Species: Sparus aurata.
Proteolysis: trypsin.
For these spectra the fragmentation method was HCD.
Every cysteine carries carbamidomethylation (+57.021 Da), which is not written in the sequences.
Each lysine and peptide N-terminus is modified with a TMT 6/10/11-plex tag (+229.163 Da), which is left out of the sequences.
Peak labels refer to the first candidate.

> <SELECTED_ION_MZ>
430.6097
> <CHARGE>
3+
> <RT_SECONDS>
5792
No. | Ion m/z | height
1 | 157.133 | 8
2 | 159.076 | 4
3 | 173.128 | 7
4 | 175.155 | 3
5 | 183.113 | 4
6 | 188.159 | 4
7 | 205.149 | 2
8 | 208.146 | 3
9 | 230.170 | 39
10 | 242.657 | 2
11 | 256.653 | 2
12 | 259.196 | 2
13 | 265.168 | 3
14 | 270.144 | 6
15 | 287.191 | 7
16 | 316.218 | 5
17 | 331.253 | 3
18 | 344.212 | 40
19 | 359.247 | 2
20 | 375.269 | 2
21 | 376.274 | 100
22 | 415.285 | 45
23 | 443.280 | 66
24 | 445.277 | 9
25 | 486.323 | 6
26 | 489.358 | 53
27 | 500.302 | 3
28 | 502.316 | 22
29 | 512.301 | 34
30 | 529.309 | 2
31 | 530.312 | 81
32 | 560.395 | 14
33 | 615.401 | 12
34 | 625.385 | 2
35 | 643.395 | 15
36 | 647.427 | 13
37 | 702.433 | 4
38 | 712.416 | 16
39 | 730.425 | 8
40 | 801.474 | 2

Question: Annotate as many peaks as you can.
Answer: 376.27 y1 +K | 489.36 y2 +L | 560.40 y3 +A | 647.43 y4 +S | 502.32 y8++ | 287.19 b1 +G | 344.21 b2 +G | 443.28 b3 +V | 530.31 b4 +S | 643.40 b5 +L | 730.43 b6 +S | 359.25 y1-NH3 | 512.30 b4-H2O | 625.39 b5-H2O | 712.42 b6-H2O | 259.20 a1 | 316.22 a2 | 415.29 a3 | 615.40 a5 | 702.43 a6 | 159.08 SA internal | 230.17 tag ion

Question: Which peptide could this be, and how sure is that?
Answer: GGVSLSALK
P(correct): 99%